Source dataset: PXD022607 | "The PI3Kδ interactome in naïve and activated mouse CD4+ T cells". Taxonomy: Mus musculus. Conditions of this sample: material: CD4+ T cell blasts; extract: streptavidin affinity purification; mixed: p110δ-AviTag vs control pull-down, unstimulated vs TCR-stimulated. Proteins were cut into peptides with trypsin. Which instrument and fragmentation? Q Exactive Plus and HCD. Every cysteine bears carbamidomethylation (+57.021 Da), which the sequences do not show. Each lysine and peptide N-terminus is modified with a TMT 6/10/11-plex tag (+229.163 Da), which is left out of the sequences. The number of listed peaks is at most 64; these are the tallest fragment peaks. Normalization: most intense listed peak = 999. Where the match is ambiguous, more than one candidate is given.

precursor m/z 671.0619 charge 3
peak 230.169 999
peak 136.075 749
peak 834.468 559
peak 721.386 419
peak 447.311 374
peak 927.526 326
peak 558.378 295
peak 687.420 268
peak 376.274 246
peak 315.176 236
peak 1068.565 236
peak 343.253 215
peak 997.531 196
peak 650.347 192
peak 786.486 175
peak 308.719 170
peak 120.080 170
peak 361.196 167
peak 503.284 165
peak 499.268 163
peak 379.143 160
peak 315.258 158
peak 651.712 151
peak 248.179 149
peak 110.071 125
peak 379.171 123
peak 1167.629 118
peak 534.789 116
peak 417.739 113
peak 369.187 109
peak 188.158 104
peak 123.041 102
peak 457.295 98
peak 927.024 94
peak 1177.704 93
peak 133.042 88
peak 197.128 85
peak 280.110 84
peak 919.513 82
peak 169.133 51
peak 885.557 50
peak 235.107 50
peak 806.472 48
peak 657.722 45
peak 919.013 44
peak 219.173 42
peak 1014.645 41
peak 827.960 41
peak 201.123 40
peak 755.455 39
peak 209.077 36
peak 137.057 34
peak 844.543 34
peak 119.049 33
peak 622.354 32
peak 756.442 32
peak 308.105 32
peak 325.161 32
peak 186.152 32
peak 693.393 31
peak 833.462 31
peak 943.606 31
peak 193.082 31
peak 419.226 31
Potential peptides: not identified
Observed mass: 2010.164 Da